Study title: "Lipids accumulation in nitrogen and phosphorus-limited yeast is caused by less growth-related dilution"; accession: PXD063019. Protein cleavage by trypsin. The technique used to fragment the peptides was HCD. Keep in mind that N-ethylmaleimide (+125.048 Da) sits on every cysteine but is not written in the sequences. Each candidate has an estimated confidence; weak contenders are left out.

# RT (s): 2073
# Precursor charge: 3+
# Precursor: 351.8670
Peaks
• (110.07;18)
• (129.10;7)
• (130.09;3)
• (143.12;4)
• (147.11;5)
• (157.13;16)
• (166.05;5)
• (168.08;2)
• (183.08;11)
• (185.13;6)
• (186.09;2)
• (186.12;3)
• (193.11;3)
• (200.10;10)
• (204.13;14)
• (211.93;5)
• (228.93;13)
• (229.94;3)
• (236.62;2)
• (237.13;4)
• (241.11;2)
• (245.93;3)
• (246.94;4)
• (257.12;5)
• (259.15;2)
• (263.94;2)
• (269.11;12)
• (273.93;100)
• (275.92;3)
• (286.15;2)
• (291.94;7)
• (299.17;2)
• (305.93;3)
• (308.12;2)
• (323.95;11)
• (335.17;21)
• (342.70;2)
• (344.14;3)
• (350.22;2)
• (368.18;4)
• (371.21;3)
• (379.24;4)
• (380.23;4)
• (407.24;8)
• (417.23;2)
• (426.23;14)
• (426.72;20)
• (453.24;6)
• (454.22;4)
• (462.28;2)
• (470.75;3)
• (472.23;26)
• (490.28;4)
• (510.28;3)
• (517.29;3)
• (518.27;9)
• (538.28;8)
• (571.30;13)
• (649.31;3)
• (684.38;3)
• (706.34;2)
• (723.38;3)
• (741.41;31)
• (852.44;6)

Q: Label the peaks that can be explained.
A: 147.11 is y1 +K, 204.13 is y2 +G, 335.17 is y3 +M, 472.23 is y4 +H, 236.62 is y4^2, 571.30 is y5 +V, 286.15 is y5^2, 684.38 is y6 +L, 342.70 is y6^2, 741.41 is y7 +G, 371.21 is y7^2, 470.75 is y9^2 +AQ, 185.13 is b2 +IA, 129.10 is y1-18, 130.09 is y1-17, 186.12 is y2-18, 454.22 is y4-18, 852.44 is y8-17, 426.72 is y8-17^2, 157.13 is a2, 257.12 is int(AQG), 299.17 is int(QGL), 350.22 is int(LVH), 368.18 is int(VHM), 407.24 is int(GLVH), 110.07 is H immonium

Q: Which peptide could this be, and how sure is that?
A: IAQGLVHMGK [very high]

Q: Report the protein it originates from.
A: 26S proteasome regulatory subunit RPN1 (RHTO0S_01e03620g, A0A061ADM6, Rhodotorula toruloides), residues 785 to 794; the same sequence is also encoded elsewhere (other genes: 2).